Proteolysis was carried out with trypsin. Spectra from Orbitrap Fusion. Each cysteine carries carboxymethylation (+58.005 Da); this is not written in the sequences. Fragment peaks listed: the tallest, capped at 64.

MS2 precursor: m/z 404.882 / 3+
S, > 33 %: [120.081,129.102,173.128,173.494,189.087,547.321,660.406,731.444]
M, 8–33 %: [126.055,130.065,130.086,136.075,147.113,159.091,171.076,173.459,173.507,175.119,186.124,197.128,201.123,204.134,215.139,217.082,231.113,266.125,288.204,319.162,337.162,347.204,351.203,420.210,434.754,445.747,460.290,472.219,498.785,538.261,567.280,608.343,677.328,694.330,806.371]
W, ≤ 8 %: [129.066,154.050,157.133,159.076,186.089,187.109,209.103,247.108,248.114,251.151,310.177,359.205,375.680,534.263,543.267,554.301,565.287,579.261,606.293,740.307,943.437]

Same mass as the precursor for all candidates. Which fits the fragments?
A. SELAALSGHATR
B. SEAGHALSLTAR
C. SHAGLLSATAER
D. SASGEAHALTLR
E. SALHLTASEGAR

Pick B, SEAGHALSLTAR.

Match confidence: very strong
Fragment matches: 731.444: y7, 660.406: y6, 189.087: a2, 547.321: y5, 175.119: y1, 266.125: internal AGH, 434.754: y8++, 347.204: y3, 498.785: y10++, 217.082: b2, 337.162: internal AGHA, 460.290: y4, 554.301: y11-H2O++